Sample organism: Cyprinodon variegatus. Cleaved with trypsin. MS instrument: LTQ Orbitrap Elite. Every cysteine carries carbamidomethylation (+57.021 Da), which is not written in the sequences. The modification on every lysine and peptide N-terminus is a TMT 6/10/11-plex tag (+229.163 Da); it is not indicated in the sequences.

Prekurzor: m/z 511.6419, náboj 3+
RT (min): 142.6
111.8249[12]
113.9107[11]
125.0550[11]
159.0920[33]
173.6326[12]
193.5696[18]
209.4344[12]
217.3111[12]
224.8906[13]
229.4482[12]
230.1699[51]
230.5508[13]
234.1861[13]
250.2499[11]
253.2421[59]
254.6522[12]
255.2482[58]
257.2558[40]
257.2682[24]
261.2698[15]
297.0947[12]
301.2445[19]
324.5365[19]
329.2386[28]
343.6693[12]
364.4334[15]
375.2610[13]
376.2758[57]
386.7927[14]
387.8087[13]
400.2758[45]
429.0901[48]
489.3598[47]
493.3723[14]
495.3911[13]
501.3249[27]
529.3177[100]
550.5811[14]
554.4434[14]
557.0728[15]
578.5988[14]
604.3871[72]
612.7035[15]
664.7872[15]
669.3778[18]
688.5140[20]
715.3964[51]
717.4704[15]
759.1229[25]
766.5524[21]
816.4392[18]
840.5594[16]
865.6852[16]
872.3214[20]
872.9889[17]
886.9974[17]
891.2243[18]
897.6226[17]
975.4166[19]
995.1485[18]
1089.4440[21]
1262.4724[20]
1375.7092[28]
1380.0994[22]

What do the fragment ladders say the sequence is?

The neutral mass is 1531.904 Da for the 3+ precursor at m/z 511.6419.

y series (read from the C-terminus; start 19.018, water plus a proton):
y1 376.2758: +357.2580 = K(+229.16)
y2 489.3598: +113.0840 = L/I
y3 604.3871: +115.0273 = D
y4 717.4704: +113.0833 = L/I
MH+ exceeds the last y ion by 815.44, corresponding to an unresolved gap

b series, read from the N-terminus, beginning at a proton (1.007):
b1 329.2386: +328.2313 = V with the terminal +229.16
b2 400.2758: +71.0372 = A
b3 529.3177: +129.0419 = E
b4 715.3964: +186.0787 = W
b5 816.4392: +101.0428 = T

VAEWTIDLK matches; calculated mass 1531.902 Da. Caveat: nothing in these steps tells L from I.

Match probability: 0.99
Fragment ions: 529.3177 (b(3)), 604.3871 (y(3)), 376.2758 (y(1)), 715.3964 (b(4)), 230.1699 (intact tag), 489.3598 (y(2)), 400.2758 (b(2)), 159.0920 (imm(W)), 329.2386 (b(1)), 501.3249 (a(3)), 301.2445 (a(1)), 816.4392 (b(5)), 717.4704 (y(4))